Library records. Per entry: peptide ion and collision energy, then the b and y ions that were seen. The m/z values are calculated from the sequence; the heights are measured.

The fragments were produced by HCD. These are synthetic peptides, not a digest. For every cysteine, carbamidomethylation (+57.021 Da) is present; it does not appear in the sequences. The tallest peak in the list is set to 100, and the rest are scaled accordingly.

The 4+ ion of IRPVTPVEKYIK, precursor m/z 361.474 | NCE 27
147.113	39	y(1)
233.660	6	b(4)++
260.197	12	y(2)
270.192	29	b(2)
284.184	18	b(5)++
292.844	32	y(7)+++
367.245	5	b(3)
390.237	8	y(6)++
391.901	10	y(10)+++
423.260	11	y(3)
438.763	94	y(7)++
443.934	5	y(11)+++
466.314	100	b(4)
489.287	11	y(8)++
567.361	11	b(5)
680.398	43	y(5)
779.466	31	y(6)
876.519	7	y(7)

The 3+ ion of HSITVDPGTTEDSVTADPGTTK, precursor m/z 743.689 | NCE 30
147.113	7	y(1)
225.098	4	b(2)
439.230	4	b(4)
503.282	100	y(5)
538.298	12	b(5)
618.309	7	y(6)
653.325	56	b(6)
689.346	16	y(7)
790.394	69	y(8)
889.463	7	y(9)
908.447	14	b(9)
976.495	7	y(10)
1009.495	7	b(10)
1091.521	13	y(11)

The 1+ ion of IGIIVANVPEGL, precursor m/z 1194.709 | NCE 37
132.102	2	y(1)
171.113	15	b(2)
189.123	2	y(2)
284.197	100	b(3)
318.166	4	y(3)
397.281	18	b(4)
415.219	47	y(4)
496.349	7	b(5)
514.287	5	y(5)
567.386	8	b(6)
681.429	4	b(7)
780.498	4	b(8)